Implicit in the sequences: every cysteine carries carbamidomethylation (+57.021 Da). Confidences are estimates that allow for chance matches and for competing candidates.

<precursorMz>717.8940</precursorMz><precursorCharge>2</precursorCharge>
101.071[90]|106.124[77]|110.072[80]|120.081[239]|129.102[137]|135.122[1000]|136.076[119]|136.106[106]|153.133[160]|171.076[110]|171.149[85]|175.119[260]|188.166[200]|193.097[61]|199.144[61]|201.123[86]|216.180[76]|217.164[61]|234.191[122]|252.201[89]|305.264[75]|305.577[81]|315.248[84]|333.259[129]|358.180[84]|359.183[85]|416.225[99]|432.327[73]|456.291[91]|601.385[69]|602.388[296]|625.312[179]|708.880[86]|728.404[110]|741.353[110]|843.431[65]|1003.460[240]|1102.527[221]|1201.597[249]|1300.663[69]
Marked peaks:
y1 +K[+6.0201]	153.133
y2 +V	252.201
y4 +GF	456.291
y7 +NGT	728.404
y8 +D	843.431
y9 +C	1003.460
y10 +V	1102.527
y11 +V	1201.597
y12 +V	1300.663
b2 +K[+6.0201]V	234.191
b3 +V	333.259
b4 +V	432.327
y1-H2O	135.122
y1-NH3	136.106
b2-H2O	216.180
b2-NH3	217.164
b3-H2O	315.248
a3	305.264
internal VV-CO	171.149
internal VV	199.144
immonium F	120.081
Match: K[+6.0201]VVVCDNGTGFVK[+6.0201]
P(correct): 0.99
PTMs: a heavy SILAC label on K1 and a heavy SILAC label on K13
Precursor error: -0.3 ppm
Explained intensity: 60%
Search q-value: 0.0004

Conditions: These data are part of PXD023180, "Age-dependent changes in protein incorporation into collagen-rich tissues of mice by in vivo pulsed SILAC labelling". organism=Mus musculus. Sample details: treatment: pulsed SILAC heavy lysine diet. The proteins were cleaved with trypsin. The data were collected using HCD fragmentation.